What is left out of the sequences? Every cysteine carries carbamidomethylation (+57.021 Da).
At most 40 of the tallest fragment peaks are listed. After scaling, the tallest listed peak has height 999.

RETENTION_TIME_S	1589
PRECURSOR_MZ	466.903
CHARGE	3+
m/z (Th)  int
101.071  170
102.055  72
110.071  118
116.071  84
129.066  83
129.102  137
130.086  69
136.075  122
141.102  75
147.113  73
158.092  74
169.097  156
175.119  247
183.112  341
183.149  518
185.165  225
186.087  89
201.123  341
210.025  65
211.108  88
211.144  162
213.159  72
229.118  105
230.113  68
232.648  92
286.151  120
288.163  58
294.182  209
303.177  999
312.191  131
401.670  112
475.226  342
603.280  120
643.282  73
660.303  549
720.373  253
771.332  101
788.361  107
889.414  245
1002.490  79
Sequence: EVAPITQGQGDQR
Match probability: 99%
PTMs: none
Molecular formula: C57H95N19O22
Theoretical neutral mass: 1397.6899 Da
Share of listed intensity explained: 73%
Measured neutral mass: 1397.687 Da
Residues the ladder does not order: E1-V2, A3-P4, G10-D11
Assignments: 101.071 = Imm-Q, 102.055 = a1+, 141.102 = int. AP-CO, 158.092 = y1-NH3+, 169.097 = int. AP, 175.119 = y1+, 183.149 = int. PI-CO, 186.087 = int. QG, 201.123 = a2+, 211.108 = b2-H2O+, 211.144 = int. PI, 229.118 = b2+, 230.113 = int. TQ, 286.151 = y2-NH3+, 294.182 = int. PIT-H2O, 303.177 = y2+, 312.191 = int. PIT, 475.226 = y4+, 603.280 = y5+, 643.282 = y6-NH3+, 660.303 = y6+, 771.332 = y7-NH3+, 788.361 = y7+, 889.414 = y8+, 1002.490 = y9+

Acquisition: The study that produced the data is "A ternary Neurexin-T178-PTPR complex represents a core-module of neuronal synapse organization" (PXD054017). Organisms in this study: Mus musculus and Rattus norvegicus. Peptides were generated by digestion with trypsin.